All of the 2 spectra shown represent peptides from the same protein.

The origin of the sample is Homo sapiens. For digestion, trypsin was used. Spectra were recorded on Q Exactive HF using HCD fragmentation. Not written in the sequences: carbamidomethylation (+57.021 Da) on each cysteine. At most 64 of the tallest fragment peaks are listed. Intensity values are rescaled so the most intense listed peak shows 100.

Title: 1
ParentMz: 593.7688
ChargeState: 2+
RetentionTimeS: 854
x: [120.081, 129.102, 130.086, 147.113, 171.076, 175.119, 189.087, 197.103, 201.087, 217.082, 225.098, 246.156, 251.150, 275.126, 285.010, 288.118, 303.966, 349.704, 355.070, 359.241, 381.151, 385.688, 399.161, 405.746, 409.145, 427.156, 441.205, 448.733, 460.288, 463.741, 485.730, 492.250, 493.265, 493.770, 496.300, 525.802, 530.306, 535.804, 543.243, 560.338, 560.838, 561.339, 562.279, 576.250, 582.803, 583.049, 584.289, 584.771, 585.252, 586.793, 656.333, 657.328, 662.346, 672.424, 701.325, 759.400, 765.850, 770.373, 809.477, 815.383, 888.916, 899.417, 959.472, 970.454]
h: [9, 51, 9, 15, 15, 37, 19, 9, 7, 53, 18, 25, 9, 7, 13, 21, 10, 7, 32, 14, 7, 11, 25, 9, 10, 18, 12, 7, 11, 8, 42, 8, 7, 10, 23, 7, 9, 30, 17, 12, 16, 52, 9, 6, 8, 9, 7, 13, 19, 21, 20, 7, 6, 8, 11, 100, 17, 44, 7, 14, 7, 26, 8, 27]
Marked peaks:
m/z 175.119: y1
m/z 246.156: y2
m/z 359.241: y3
m/z 496.300: y4
m/z 656.333: y5
m/z 770.373: y6
m/z 385.688: y6²⁺
m/z 899.417: y7
m/z 970.454: y8
m/z 485.730: y8²⁺
m/z 543.243: y9²⁺
m/z 217.082: b2
m/z 288.118: b3
m/z 441.205: y7-H2O²⁺
m/z 189.087: a2
m/z 585.252: precursor-NH3²⁺
Match: TDAENCHLAR, 99%

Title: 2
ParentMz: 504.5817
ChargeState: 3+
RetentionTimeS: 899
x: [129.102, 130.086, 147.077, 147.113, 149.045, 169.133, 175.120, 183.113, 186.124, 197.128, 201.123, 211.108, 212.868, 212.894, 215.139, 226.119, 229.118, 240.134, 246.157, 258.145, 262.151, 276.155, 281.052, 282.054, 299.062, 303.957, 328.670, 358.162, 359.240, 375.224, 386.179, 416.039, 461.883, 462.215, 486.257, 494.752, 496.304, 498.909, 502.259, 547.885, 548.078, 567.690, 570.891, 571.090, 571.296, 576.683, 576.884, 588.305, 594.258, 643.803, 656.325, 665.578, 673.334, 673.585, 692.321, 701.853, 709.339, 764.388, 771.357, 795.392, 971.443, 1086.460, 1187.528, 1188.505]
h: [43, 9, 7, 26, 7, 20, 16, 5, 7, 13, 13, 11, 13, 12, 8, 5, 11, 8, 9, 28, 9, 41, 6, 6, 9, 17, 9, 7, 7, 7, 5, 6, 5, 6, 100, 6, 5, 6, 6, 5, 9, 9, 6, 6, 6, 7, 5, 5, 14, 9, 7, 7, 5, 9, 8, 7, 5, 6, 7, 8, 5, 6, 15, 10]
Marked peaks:
m/z 175.120: y1
m/z 246.157: y2
m/z 359.240: y3
m/z 496.304: y4
m/z 656.325: y5
m/z 328.670: y5²⁺
m/z 771.357: y6
m/z 386.179: y6²⁺
m/z 971.443: y8
m/z 1086.460: y9
m/z 1187.528: y10
m/z 594.258: y10²⁺
m/z 643.803: y11²⁺
m/z 692.321: y12²⁺
m/z 461.883: y12³⁺
m/z 262.151: b5-H2O²⁺
m/z 498.909: precursor-NH3³⁺
m/z 462.215: y12³⁺ M+1
Match: KPVTDAEN[+0.9840]CHLAR, 99%

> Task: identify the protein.
Serotransferrin (TF, Q29443, Bos taurus).

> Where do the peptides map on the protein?
KPVTDAENCHLAR (595-607), TDAENCHLAR (598-607).

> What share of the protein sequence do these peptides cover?
That is 13 of 704 residues, so 2%.